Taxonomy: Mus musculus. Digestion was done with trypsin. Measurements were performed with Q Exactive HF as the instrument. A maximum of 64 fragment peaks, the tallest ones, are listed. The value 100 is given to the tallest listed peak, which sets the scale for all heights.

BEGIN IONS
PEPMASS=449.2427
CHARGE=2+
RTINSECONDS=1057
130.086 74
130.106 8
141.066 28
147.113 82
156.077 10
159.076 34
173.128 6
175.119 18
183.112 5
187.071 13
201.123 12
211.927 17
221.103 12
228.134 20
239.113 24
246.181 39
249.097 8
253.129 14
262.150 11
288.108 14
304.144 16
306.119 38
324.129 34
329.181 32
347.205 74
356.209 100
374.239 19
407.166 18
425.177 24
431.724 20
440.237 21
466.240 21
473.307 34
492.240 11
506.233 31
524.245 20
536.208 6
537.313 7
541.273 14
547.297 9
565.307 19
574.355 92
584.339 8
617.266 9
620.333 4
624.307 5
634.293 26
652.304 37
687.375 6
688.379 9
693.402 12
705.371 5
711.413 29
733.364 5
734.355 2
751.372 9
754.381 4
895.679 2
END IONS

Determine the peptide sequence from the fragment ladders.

Given a precursor m/z of 449.2427 and a charge of 2+, the neutral mass equals 896.471 Da.

y ions in order from the C-terminus, measured from water plus a proton (19.018):
y1 147.113: +128.095 = K
y2 246.181: +99.068 = V
y3 374.239: +128.058 = Q
y4 473.307: +99.068 = V
y5 574.355: +101.048 = T
y6 711.413: +137.058 = H
Mass difference, last y ion to MH+: 186.07 = perhaps W, or A + D, or E + G (order unknown)

b ladder as read from the N-terminus, with a proton (1.007) as the base:
b ion 187.071: +186.064 = perhaps W, or A + D, or E + G (order unknown)
b ion 324.129: +137.058 = H
b ion 425.177: +101.048 = T
b ion 524.245: +99.068 = V
b ion 652.304: +128.059 = Q
b ion 751.372: +99.068 = V
Last b -> MH+ - H2O (whole peptide): 128.10 = K

The steps fix <186.064>HTVQVK, where a mass stands for residues that they leave open.

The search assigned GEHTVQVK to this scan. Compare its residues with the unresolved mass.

GE accounts for the 186.064 gap (calc. 186.064).
Its calculated mass is 896.472 Da, and the precursor gives 896.471.

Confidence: almost certain, 99%
Ions assigned:
  130.086 y1-NH3
  147.113 y1
  159.076 a2
  173.128 int(TV-CO)
  183.112 int(TV-H2O)
  187.071 b2
  201.123 int(TV)
  221.103 int(HT-H2O)
  228.134 int(VQ)
  239.113 int(HT)
  246.181 y2
  306.119 b3-H2O
  324.129 b3
  329.181 int(TVQ)
  347.205 y6-H2O^2
  356.209 y6^2
  374.239 y3
  407.166 b4-H2O
  425.177 b4
  440.237 precursor-H2O^2
  466.240 int(HTVQ)
  473.307 y4
  506.233 b5-H2O
  524.245 b5
  574.355 y5
  624.307 a6
  634.293 b6-H2O
  652.304 b6
  693.402 y6-H2O
  711.413 y6
  733.364 b7-H2O
  751.372 b7